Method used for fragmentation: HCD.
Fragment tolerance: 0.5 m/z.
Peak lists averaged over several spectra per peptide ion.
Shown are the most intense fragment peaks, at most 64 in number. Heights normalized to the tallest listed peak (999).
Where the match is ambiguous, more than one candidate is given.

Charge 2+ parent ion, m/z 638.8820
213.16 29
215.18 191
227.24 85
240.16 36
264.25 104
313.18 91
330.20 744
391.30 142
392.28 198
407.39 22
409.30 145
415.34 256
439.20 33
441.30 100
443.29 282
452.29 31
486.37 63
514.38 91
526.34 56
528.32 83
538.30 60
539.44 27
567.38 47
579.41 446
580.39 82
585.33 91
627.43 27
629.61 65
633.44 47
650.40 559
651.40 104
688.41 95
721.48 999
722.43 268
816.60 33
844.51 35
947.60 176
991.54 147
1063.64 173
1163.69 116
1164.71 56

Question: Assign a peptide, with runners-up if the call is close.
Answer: LTDILAAGL(+6)QQK
Assignment confidence: secure, 99%

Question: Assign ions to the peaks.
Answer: [(579.41, "y5+"), (650.40, "y6+"), (721.48, "y7+"), (947.60, "y9+"), (1163.69, "y11+"), (215.18, "b2+"), (330.20, "b3+"), (443.29, "b4+"), (627.43, "b6+"), (633.44, "y6-NH3+"), (816.60, "y8-H2O+"), (313.18, "b3-NH3+"), (538.30, "b5-H2O+"), (415.34, "a4+"), (528.32, "a5+"), (539.44, "b5-H2O+ iso1"), (580.39, "y5+ iso1"), (651.40, "y6+ iso1"), (722.43, "y7+ iso1"), (1164.71, "y11+ iso1")]